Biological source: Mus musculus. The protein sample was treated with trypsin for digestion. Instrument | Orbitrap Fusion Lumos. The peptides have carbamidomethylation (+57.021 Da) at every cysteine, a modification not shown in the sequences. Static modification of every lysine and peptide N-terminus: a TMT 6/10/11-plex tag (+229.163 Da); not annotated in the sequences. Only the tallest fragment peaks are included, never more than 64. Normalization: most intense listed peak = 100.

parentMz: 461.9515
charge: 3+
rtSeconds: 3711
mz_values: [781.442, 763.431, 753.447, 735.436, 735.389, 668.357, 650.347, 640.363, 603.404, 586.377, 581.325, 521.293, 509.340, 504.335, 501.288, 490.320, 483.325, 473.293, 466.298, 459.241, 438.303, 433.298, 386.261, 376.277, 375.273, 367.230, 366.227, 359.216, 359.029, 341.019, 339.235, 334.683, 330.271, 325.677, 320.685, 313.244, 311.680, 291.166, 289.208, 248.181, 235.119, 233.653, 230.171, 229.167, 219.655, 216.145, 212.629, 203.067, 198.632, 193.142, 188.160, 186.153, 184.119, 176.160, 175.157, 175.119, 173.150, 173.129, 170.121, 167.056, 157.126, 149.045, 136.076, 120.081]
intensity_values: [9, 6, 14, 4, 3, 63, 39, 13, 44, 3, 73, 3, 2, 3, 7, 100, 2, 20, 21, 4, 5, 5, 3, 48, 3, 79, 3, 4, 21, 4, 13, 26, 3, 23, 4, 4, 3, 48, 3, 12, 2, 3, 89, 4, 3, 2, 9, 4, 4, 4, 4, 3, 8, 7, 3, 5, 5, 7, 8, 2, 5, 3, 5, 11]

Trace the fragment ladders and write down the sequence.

Precursor m/z 461.9515 at 3+ works out to 1382.833 Da neutral mass.

y ions, from the C-terminus, starting at water plus a proton (19.018):
y1 376.277: +357.259 = K(+229.16)
y2 490.320: +114.043 = N
y3 603.404: +113.084 = L/I
Last y ion to whole peptide (MH+): 780.44 = residues left unassigned

From a start of one proton (1.007), the b ions read from the N-terminal end:
b1 367.230: +366.223 = H with the terminal +229.16
b2 466.298: +99.068 = V
b3 581.325: +115.027 = D
b4 668.357: +87.032 = S
b5 781.442: +113.085 = L/I
Subtracting water and the last b ion from MH+: 584.39 = residues left unassigned

We match the spectrum to HVDSIINK, calculated mass 1382.829 Da. The steps do not tell L from I, so the letters chosen there are not shown by the ladders.

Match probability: 0.99
Explained peaks: 376.28 [y1], 490.32 [y2], 603.40 [y3], 367.23 [b1], 184.12 [b1++], 466.30 [b2], 233.65 [b2++], 581.33 [b3], 291.17 [b3++], 668.36 [b4], 334.68 [b4++], 781.44 [b5], 473.29 [y2-NH3], 586.38 [y3-NH3], 650.35 [b4-H2O], 325.68 [b4-H2O++], 763.43 [b5-H2O], 339.24 [a1], 438.30 [a2], 640.36 [a4], 753.45 [a5], 203.07 [internal DS], 230.17 [tag ion]